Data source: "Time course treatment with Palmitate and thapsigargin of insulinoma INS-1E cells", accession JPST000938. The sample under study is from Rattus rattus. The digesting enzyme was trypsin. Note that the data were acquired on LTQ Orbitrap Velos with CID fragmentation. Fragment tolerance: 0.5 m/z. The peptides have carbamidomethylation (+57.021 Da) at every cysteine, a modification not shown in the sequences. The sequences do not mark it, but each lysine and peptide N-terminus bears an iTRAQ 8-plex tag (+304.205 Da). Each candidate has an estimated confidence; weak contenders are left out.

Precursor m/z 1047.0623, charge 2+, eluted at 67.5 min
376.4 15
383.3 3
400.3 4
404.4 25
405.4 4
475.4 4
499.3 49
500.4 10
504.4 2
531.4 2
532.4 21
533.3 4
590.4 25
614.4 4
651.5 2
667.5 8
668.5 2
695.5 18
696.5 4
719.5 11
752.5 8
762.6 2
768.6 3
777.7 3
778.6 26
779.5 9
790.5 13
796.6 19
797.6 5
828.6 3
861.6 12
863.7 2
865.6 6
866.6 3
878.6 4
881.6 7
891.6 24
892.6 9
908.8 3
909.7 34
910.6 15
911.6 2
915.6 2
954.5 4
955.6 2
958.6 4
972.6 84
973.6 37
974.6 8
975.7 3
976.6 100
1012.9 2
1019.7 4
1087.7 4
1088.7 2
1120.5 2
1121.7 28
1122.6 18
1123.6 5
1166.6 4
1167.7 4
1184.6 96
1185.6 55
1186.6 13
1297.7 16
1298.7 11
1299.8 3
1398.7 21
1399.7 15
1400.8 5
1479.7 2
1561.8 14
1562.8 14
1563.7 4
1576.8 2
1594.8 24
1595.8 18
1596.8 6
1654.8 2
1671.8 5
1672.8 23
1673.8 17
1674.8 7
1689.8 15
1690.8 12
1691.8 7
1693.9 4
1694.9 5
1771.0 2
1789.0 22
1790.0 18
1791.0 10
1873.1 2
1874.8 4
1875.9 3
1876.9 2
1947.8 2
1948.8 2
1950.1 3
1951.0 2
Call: VQYTLPDGSTLDVGPAR 99%
Molecular formula: C85[13C]7H149N24[15N]O30 | Theoretical neutral mass: 2092.1107 Da | Precursor mass error: -0.3 ppm | Source protein: Beta-centractin (Actr1b, B2RYJ7) | Order not shown by the fragments: T10-L11, G14-R17
Labelled peaks: 376.4 (a1), 383.3 (y4-NH3), 400.3 (y4), 404.4 (b1), 405.4 (b1 isotope), 499.3 (y5), 500.4 (y5 isotope), 504.4 (a2), 532.4 (b2), 533.3 (b2 isotope), 614.4 (y6), 667.5 (a3), 695.5 (b3), 696.5 (b3 isotope), 768.6 (a4), 778.6 (b4-H2O), 796.6 (b4), 797.6 (b4 isotope), 828.6 (y8), 881.6 (a5), 891.6 (b5-H2O), 909.7 (b5), 910.6 (b5 isotope), 915.6 (y9), 954.5 (y10-H2O), 972.6 (y10), 973.6 (y10 isotope), 1087.7 (y11), 1088.7 (y11 isotope), 1121.7 (b7), 1122.6 (b7 isotope), 1166.6 (y12-H2O), 1167.7 (y12-NH3), 1184.6 (y12), 1185.6 (y12 isotope), 1297.7 (y13), 1298.7 (y13 isotope), 1398.7 (y14), 1399.7 (y14 isotope), 1561.8 (y15), 1562.8 (y15 isotope), 1576.8 (b12-H2O), 1594.8 (b12), 1595.8 (b12 isotope), 1671.8 (y16-H2O), 1672.8 (y16-NH3), 1673.8 (y16-NH3 isotope), 1689.8 (y16), 1690.8 (y16 isotope), 1693.9 (b13), 1694.9 (b13 isotope)